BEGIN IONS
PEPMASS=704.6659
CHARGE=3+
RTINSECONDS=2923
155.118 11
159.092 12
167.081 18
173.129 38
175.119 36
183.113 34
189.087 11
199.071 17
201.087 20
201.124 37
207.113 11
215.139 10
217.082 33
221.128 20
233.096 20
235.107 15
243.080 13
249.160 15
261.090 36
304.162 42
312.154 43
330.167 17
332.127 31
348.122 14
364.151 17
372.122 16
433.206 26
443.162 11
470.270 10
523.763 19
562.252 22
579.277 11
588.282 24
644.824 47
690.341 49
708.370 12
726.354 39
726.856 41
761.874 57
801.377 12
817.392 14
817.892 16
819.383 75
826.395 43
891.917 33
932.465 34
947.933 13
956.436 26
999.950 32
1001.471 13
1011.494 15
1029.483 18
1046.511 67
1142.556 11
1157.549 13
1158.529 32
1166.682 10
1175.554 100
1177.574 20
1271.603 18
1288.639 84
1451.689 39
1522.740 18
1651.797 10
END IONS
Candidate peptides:
#1 LSEMEAYLENIEKEEER [firm]
PTMs: none
Molecular formula: C89H142N22O35S
Calculated mass: 2110.9729 Da
Error: +1.4 ppm
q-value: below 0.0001
Organism: Homo sapiens
Observed mass: 2110.976 Da
Residues the ladder does not order: none
Fragment ions: 175.119 [y1 +R] | 304.162 [y2 +E] | 433.206 [y3 +E] | 562.252 [y4 +E] | 690.341 [y5 +K] | 819.383 [y6 +E] | 932.465 [y7 +I] | 1046.511 [y8 +N] | 523.763 [y8(2+)] | 1175.554 [y9 +E] | 588.282 [y9(2+)] | 1288.639 [y10 +L] | 644.824 [y10(2+)] | 726.354 [y11(2+) +Y] | 1522.740 [y12 +A] | 761.874 [y12(2+)] | 1651.797 [y13 +E] | 826.395 [y13(2+)] | 891.917 [y14(2+) +M] | 956.436 [y15(2+) +E] | 999.950 [y16(2+) +S] | 201.124 [b2 +LS] | 330.167 [b3 +E] | 801.377 [y6-18] | 1029.483 [y8-17] | 1157.549 [y9-18] | 1158.529 [y9-17] | 579.277 [y9-18(2+)] | 1271.603 [y10-17] | 817.392 [y13-18(2+)] | 183.113 [b2-18] | 312.154 [b3-18] | 173.129 [a2] | 189.087 [internal SE-28] | 199.071 [internal SE-18] | 201.087 [internal EA] | 207.113 [internal AY-28] | 217.082 [internal SE] | 233.096 [internal EM-28] | 235.107 [internal AY] | 243.080 [internal EM-18] | 261.090 [internal EM] | 332.127 [internal MEA] | 348.122 [internal SEM] | 364.151 [internal EAY] | 726.856 [y11(2+) M+1] | 817.892 [y13-18(2+) M+1]

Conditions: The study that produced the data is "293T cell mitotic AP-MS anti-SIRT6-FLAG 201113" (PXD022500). The sample comes from Homo sapiens. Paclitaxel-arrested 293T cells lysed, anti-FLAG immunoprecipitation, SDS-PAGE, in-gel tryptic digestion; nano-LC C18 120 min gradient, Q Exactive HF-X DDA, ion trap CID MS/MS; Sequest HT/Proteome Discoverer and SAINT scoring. Sample details: strain: HEK293T; material: cells; treatment: paclitaxel (mitotic arrest); time: mitosis; medium: DMEM with 10% fetal bovine serum; extract: anti-FLAG immunoprecipitation, in-gel digest. The proteins underwent trypsin digestion. Fragmentation technique: HCD.